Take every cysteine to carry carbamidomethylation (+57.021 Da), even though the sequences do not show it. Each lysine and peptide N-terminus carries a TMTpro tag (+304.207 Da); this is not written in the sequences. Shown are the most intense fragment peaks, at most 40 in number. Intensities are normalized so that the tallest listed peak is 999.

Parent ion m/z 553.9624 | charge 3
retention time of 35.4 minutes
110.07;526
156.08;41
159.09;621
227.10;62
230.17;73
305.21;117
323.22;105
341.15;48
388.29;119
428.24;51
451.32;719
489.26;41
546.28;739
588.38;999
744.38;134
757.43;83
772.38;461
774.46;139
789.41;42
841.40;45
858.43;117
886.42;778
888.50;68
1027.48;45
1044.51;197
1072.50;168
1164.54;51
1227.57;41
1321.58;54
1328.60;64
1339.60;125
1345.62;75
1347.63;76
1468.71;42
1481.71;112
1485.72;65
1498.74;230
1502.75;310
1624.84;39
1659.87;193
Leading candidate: SN(-nh3)GPENWHK
Posterior probability: 0.75
Lower-ranked matches: none
Marked peaks:
110.07;526 immonium H
156.08;41 none
159.09;621 immonium W
227.10;62 internal PE
230.17;73 none
305.21;117 tag ion
323.22;105 none
341.15;48 internal PEN
388.29;119 none
428.24;51 none
451.32;719 y(1)+
489.26;41 b(2)+
546.28;739 b(3)+
588.38;999 y(2)+
744.38;134 a(5)+
757.43;83 y(3)-NH3+
772.38;461 b(5)+
774.46;139 y(3)+
789.41;42 none
841.40;45 none
858.43;117 a(6)+
886.42;778 b(6)+
888.50;68 y(4)+
1027.48;45 none
1044.51;197 a(7)+
1072.50;168 b(7)+
1164.54;51 none
1227.57;41 none
1321.58;54 none
1328.60;64 none
1339.60;125 none
1345.62;75 none
1347.63;76 none
1468.71;42 none
1481.71;112 none
1485.72;65 none
1498.74;230 none
1502.75;310 none
1624.84;39 none
1659.87;193 p+

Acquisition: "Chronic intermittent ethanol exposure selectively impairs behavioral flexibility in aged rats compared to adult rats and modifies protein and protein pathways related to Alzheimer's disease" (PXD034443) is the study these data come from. The sample was sourced from Rattus norvegicus. The sample: material: hippocampus; time: aged (70 weeks old at start); tmt mix: ethanol gavage and water gavage rats; fraction: 4. Digestion was done with trypsin. Spectra were acquired on Q Exactive HF.